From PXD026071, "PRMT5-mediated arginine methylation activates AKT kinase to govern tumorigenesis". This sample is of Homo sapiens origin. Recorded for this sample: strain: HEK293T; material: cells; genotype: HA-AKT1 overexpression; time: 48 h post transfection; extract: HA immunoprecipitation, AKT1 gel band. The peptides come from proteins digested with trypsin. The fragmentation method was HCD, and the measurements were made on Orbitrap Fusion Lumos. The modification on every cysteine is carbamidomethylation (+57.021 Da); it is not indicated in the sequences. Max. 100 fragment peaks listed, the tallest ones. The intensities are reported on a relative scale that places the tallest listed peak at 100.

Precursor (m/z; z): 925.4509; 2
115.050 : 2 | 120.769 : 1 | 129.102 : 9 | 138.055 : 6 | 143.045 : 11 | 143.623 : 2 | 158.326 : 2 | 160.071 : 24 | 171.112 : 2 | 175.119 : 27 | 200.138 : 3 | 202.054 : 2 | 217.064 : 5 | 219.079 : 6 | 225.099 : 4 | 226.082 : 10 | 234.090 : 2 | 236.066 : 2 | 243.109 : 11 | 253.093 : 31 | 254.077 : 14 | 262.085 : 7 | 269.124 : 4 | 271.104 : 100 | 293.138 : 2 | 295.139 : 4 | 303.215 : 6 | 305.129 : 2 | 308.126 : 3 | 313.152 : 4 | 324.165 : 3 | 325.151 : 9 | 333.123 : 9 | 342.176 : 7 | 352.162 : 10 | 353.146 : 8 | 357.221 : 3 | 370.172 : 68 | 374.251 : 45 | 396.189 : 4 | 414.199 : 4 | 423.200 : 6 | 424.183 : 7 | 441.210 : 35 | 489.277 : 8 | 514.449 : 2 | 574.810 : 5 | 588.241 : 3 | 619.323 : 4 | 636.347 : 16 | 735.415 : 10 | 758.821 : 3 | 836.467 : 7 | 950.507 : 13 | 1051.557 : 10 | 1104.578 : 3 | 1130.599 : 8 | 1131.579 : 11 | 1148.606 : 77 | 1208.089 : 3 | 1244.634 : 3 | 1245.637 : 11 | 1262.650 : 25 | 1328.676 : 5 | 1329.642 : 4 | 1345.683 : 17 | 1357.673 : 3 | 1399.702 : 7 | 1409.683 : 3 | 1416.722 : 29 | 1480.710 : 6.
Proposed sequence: [Formyl]-NQVAM[Oxidation]NPTNTVFDAKR (80%)
Measured neutral mass: 1848.887 Da
Explained peaks: y1 at 175.119, y2 at 303.215, y3 at 374.251, y4 at 489.277, y5 at 636.347, y6 at 735.415, y7 at 836.467, y8 at 950.507, y9 at 1051.557, y10 at 1148.606, y10^2 at 574.810, y11 at 1262.650, y12 at 1409.683, y13 at 1480.710, b1 at 143.045, b2 at 271.104, b3 at 370.172, b4 at 441.210, b5 at 588.241, y3-NH3 at 357.221, y5-NH3 at 619.323, y10-H2O at 1130.599, y10-NH3 at 1131.579, y11-H2O at 1244.634, y12-CH4SO at 1345.683, y13-CH4SO at 1416.722, b2-H2O at 253.093, b2-NH3 at 254.077, b3-H2O at 352.162, b3-NH3 at 353.146, b4-H2O at 423.200, b4-NH3 at 424.183, a1 at 115.050, a2 at 243.109, a3 at 342.176, internal-VA at 171.112, internal-AK at 200.138, internal-AM[Oxidation] at 219.079, internal-M[Oxidation]N-CO at 234.090, internal-M[Oxidation]N at 262.085, internal-NPT-H2O at 295.139, internal-NPT at 313.152, internal-AM[Oxidation]N at 333.123, internal-PTNT at 414.199